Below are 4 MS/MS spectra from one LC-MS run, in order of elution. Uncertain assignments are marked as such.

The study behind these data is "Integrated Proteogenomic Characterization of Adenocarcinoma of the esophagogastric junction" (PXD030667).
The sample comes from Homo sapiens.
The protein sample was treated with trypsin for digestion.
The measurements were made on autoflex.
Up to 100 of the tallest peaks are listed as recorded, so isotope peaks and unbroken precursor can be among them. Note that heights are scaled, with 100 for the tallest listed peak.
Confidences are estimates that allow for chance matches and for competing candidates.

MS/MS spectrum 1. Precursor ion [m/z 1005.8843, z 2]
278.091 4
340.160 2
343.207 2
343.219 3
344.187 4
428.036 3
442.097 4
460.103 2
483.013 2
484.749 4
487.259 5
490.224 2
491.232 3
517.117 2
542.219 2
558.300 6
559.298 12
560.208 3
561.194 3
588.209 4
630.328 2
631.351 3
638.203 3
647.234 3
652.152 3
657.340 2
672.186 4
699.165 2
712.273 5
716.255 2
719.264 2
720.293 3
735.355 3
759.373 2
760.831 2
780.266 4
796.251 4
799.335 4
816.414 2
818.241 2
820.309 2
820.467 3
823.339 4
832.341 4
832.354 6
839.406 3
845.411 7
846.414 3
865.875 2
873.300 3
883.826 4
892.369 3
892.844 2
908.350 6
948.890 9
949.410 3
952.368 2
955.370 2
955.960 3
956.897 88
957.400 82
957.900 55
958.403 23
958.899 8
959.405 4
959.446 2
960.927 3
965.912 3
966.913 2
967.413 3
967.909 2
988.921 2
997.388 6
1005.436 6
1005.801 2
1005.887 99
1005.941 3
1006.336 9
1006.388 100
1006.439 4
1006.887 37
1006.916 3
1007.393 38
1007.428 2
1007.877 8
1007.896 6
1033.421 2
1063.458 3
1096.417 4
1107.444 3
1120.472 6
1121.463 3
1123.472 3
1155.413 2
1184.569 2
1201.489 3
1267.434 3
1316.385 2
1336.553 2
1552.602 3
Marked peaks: b2-18 at 278.091, y3 at 343.207, y5 at 487.259, b4-98 at 490.224, y6 at 558.300, a4 at 560.208, b4 at 588.209, y9 at 845.411, y9 13C at 846.414, b7-18 at 873.300, y17-98^2 at 892.844, b8-98 at 908.350, prec-98^2 at 956.897, prec-98^2 13C at 957.400, prec-98^2 13C2 at 957.900, prec-98^2 13C3 at 958.403, prec-17^2 at 997.388, prec^2 at 1005.887, prec^2 13C at 1006.388, prec^2 13C2 at 1006.887, prec^2 13C3 at 1007.393, y11 at 1120.472, b10-98 at 1155.413, y13 at 1336.553, y15 at 1552.602
Suggested sequence: KS(ph)YESSEDC(cam)SEAAGSPAR 98%
Modified residues: phosphorylation on S2 and carbamidomethylation on C9

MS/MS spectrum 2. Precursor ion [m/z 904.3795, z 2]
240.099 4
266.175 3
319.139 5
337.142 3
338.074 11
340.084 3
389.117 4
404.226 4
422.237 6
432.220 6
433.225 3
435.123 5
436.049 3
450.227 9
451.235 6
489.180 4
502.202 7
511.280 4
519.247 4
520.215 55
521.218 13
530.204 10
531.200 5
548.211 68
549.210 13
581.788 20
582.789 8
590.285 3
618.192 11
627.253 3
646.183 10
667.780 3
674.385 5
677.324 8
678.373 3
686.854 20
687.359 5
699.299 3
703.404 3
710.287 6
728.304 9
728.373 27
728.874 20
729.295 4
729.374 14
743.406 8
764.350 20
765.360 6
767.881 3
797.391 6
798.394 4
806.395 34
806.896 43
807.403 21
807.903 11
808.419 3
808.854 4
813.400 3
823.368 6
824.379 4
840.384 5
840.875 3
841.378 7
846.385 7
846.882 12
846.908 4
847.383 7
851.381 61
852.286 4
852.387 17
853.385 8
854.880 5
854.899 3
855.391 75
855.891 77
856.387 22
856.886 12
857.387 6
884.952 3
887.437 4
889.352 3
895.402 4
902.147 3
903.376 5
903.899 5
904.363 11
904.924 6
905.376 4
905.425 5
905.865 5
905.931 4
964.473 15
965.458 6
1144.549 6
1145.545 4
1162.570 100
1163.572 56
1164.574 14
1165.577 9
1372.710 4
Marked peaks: b3-98 at 338.074, b4-98 at 435.123, b3 at 436.049, y4 at 519.247, b5-98 at 548.211, b5-98 13C at 549.210, y11^2 at 581.788, y5 at 590.285, a5 at 618.192, b5 at 646.183, y6 at 677.324, y13^2 at 686.854, y13^2 13C at 687.359, y14-98^2 at 728.373, y14-98^2 13C at 728.874, y14-98^2 13C2 at 729.374, y7 at 764.350, y7 13C at 765.360, y8 at 851.381, y8 13C at 852.387, y8 13C2 at 853.385, prec-98^2 at 855.391, prec-98^2 13C at 855.891, prec-98^2 13C2 at 856.387, prec-98^2 13C3 at 856.886, y9 at 964.473, y11-18 at 1144.549, y11-18 13C at 1145.545, y11 at 1162.570, y11 13C at 1163.572, y11 13C2 at 1164.574, y11 13C3 at 1165.577, y13 at 1372.710
Suggested sequence: S(ph)ST(ph)PLPTISSSAENTR 70%; or SS(ph)T(ph)PLPTISSSAENTR 20%
The peaks do not settle the modification site.

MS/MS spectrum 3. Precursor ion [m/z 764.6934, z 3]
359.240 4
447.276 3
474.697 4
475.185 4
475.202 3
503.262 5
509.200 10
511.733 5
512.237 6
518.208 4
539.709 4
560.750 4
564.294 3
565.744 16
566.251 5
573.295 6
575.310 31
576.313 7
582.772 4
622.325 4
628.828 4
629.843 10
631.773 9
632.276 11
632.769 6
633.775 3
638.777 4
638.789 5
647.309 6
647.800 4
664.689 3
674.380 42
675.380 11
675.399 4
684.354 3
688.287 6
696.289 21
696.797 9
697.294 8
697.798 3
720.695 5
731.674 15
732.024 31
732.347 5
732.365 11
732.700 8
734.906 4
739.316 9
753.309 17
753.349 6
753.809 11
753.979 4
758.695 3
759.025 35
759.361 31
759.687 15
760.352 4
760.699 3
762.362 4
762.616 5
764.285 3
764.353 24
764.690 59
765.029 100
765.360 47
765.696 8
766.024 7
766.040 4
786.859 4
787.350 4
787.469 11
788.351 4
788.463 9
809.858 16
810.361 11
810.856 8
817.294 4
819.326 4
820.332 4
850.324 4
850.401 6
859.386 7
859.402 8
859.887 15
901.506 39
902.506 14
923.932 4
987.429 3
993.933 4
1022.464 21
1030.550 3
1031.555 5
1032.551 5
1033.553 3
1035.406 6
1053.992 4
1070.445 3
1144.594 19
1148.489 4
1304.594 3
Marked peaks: y3 at 359.240, b8^2 at 474.697, b8^2 13C at 475.202, b9-18^2 at 509.200, b9^2 at 518.208, y10-17^2 at 564.294, b10-18^2 at 565.744, b10-18^2 13C at 566.251, y5 at 575.310, y5 13C at 576.313, b11-98^2 at 582.772, b11^2 at 631.773, b11^2 13C at 632.276, b12-98^2 at 647.309, y6 at 674.380, y6 13C at 675.380, b12^2 at 696.289, b12^2 13C at 696.797, b12^2 13C2 at 697.294, b12^2 13C3 at 697.798, b13^2 at 753.309, b13^2 13C at 753.809, prec-18^3 at 758.695, prec-17^3 at 759.025, prec-17^3 13C at 759.361, y7 at 787.469, b14^2 at 809.858, b14^2 13C at 810.361, b14^2 13C2 at 810.856, b7 at 819.326, b7 13C at 820.332, b8-98 at 850.401, b15^2 at 859.386, y8 at 901.506, y8 13C at 902.506, b16^2 at 923.932, b18-18^2 at 993.933, y9 at 1030.550, b9 at 1035.406, y18^2 at 1053.992, y10 at 1144.594, b10 at 1148.489
Suggested sequence: KGS(ph)HTDLESINENLVESALR 70%; or KGSHT(ph)DLESINENLVESALR 30%
The peaks do not settle the modification site.

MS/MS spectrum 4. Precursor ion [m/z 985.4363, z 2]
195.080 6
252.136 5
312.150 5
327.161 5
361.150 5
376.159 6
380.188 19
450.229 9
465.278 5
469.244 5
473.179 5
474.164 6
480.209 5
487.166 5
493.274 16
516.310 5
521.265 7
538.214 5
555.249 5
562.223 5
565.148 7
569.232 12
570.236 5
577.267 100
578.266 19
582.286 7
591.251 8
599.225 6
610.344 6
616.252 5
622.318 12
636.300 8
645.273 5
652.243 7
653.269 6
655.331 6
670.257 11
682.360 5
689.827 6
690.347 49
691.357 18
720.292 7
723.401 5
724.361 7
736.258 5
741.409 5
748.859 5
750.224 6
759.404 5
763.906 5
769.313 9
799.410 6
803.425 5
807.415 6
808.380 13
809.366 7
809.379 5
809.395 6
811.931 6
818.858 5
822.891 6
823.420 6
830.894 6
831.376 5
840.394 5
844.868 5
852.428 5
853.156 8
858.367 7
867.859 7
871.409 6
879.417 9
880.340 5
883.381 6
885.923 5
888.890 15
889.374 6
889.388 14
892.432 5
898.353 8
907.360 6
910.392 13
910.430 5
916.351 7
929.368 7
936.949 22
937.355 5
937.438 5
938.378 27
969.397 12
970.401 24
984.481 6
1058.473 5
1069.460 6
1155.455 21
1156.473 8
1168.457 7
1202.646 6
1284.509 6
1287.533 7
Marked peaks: y4 at 480.209, y5 at 577.267, y5 13C at 578.266, b6-98 at 599.225, b7-98 at 670.257, y6 at 690.347, b7-18 at 750.224, y15-98^2 at 763.906, y16-98^2 at 799.410, y7 at 803.425, y17-98^2 at 879.417, b11-98 at 1069.460, y11 at 1202.646
Suggested sequence: NC(cam)AS(ph)PSAASQLILPDSMK 90%; or NC(cam)ASPS(ph)AASQLILPDSMK 5%
The peaks do not settle the modification site.
Modified residues: carbamidomethylation on C2 and phosphorylation on S4